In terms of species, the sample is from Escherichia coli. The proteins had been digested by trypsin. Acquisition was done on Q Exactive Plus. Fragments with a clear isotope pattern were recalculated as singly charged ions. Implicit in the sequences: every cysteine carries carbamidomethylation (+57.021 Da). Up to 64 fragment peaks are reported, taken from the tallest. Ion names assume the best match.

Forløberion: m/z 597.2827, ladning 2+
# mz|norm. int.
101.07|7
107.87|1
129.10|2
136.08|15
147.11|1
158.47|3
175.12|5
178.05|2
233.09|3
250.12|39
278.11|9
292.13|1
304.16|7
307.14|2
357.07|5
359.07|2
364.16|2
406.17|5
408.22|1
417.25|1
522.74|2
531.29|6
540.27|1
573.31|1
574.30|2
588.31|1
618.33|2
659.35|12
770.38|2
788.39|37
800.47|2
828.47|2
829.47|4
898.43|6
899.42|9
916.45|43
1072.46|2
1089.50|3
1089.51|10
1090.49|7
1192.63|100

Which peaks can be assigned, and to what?
175.12 y1 | 304.16 y2 | 417.25 y3 | 531.29 y4 | 659.35 y5 | 788.39 y6 | 916.45 y7 | 278.11 b2 | 406.17 b3 | 770.38 y6-H2O | 898.43 y7-H2O | 899.42 y7-NH3 | 250.12 a2 | 292.13 internal YQ | 101.07 imm Q | 136.08 imm Y

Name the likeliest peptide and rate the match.
  NYQEQNIER - 0.99

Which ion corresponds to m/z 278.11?
m/z: 278.11 | Ion: b2 | Description: the first 2 residues (NY), charge 1+

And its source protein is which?
Tyrosine-protein kinase wzc (wzc, Q8X7L9), residues 252 to 260.

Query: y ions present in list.
y1, y2, y3, y4, y5, y6 and y7.